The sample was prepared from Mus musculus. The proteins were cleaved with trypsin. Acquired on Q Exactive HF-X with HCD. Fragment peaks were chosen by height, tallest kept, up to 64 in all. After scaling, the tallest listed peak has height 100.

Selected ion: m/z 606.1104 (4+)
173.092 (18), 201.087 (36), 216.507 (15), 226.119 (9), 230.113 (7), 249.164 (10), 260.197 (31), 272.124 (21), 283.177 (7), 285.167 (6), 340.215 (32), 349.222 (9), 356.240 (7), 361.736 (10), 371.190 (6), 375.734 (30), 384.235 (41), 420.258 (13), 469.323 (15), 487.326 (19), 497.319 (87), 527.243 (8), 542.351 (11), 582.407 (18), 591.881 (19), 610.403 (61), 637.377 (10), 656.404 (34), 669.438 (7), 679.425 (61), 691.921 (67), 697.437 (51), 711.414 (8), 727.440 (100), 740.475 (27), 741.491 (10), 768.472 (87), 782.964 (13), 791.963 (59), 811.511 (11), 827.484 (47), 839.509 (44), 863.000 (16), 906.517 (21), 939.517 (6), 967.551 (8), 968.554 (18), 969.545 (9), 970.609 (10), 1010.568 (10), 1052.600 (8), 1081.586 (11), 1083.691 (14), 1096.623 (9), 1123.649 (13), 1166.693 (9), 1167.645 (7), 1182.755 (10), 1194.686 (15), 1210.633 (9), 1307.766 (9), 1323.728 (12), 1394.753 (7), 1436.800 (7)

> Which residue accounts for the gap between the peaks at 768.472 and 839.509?
The distance between the peaks is 71.037, which fits the residue mass of alanine (A), 71.037.

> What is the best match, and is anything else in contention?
{"RQVLLSAAEAAEVILRVDNIIK": "99%"}

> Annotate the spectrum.
int(AE-CO) 173.092
int(AE) 201.087
int(SAA) 230.113
b4²⁺ 249.164
y2 260.197
int(AAE) 272.124
b2 285.167
b6-H2O²⁺ 340.215
b6²⁺ 349.222
a3 356.240
int(AAEV) 371.190
b7-H2O²⁺ 375.734
b3 384.235
b8²⁺ 420.258
a4 469.323
y4 487.326
b4 497.319
y9²⁺ 542.351
a5 582.407
y10²⁺ 591.881
b5 610.403
y11²⁺ 656.404
a6 669.438
b6-H2O 679.425
y12²⁺ 691.921
b6 697.437
y13²⁺ 727.440
a7 740.475
b7 768.472
b15²⁺ 782.964
y14²⁺ 791.963
a8 811.511
y15²⁺ 827.484
b8 839.509
y16²⁺ 863.000
y17²⁺ 906.517
b9 968.554
y8 970.609
y9 1083.691
y10 1182.755